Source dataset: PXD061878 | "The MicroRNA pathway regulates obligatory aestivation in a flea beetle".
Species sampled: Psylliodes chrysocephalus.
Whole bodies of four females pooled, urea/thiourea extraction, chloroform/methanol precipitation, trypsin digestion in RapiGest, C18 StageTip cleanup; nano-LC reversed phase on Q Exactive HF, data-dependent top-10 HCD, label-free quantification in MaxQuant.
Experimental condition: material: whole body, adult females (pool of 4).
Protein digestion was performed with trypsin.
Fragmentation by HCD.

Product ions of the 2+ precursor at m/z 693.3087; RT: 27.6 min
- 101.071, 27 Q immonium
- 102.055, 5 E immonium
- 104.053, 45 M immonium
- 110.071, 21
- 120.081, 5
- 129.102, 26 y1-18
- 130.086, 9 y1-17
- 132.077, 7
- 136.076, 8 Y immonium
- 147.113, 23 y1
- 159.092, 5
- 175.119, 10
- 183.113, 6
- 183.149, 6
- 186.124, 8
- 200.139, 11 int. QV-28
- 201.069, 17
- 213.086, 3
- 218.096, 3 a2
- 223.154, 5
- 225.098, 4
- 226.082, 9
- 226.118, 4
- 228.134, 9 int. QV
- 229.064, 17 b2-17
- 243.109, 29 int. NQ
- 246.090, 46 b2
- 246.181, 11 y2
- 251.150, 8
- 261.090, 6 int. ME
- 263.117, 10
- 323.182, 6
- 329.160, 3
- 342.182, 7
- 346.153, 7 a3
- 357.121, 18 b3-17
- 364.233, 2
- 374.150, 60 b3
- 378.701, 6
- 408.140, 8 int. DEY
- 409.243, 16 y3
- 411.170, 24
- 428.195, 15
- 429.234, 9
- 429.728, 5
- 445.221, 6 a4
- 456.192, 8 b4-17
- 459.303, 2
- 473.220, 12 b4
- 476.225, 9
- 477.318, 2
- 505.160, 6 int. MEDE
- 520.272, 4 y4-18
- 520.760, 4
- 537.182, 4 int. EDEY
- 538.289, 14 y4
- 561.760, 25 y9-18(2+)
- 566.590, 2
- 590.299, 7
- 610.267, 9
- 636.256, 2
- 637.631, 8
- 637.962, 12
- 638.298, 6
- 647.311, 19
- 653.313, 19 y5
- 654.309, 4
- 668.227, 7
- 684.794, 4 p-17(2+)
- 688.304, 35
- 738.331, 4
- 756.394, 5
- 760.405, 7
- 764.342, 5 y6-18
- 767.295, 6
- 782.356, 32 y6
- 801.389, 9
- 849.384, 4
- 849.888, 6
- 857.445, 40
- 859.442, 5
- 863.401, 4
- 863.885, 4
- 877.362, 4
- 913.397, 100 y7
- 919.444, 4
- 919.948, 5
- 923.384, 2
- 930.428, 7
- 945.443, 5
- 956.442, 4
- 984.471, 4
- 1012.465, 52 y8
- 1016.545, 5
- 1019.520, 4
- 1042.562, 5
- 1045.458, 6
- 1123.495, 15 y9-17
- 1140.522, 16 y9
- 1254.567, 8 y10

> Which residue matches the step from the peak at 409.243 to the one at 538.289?
Taking the difference yields 129.046, in agreement with glutamate (E), residue mass 129.043.

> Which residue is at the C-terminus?
K = lysine.

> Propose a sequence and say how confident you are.
MNQVMEDEYVK (confident)

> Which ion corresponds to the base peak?
That peak, m/z 913.397, is y7: the last 7 residues (MEDEYVK), charge 1+.

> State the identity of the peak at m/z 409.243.
m/z 409.243 is due to y3, that is, the last 3 residues (YVK), charge 1+.